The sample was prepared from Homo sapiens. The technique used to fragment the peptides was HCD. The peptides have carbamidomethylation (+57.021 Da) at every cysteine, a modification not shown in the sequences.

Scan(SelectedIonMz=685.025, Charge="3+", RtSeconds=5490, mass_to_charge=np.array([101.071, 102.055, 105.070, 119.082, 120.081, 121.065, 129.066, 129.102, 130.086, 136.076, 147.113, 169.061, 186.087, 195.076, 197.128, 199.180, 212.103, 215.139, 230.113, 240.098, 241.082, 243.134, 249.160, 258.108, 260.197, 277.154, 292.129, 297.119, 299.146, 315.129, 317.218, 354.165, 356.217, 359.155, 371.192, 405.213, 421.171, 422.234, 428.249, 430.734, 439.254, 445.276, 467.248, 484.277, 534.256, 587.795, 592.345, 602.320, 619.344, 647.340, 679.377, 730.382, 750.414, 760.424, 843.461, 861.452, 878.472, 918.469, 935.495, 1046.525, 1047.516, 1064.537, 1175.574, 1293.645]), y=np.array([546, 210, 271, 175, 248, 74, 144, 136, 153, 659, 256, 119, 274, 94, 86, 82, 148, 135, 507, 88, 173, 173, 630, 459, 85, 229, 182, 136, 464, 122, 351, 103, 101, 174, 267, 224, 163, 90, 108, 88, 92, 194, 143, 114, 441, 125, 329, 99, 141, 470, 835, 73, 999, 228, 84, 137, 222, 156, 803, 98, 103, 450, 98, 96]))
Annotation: 750.414 y7; 679.377 y6; 935.495 y9; 136.076 immonium Y; 249.160 a2; 101.071 immonium Q; 230.113 internal TQ; 647.340 b5; 258.108 internal QE; 1064.537 y10; 534.256 b4; 317.218 y3; 592.345 y5; 186.087 internal GQ; 371.192 internal QEL; 147.113 y1; 120.081 immonium F; 277.154 b2; 760.424 b6; 405.213 b3; 878.472 y8; 102.055 immonium E; 445.276 y4; 292.129 internal YQ; 359.155 internal TQE; 243.134 internal EL; 421.171 internal YQE; 918.469 y9-NH3; 130.086 y1-NH3; 212.103 internal TQ-H2O; 619.344 a5; 861.452 y8-NH3; 297.119 internal QEG-H2O; 129.102 y1-H2O; 215.139 internal LT; 587.795 y11-H2O^2; 315.129 internal QEG; 484.277 internal QELL; 428.249 y4-NH3; 1047.516 y10-NH3; 356.217 internal ELL; 1046.525 y10-H2O; 1293.645 y12; 430.734 y8-H2O^2; 240.098 internal QE-H2O; 197.128 internal LT-H2O; 260.197 y2; 843.461 b7-H2O
Putative peptide: LYQELLTQEGQASFQGLK
Confidence in the match: 99%
Explained intensity: 85% | Protein: Apolipoprotein B-100 (APOB, P04114) | Protein's organism: Homo sapiens | Order not shown by the fragments: L1-Y2, T7-Q8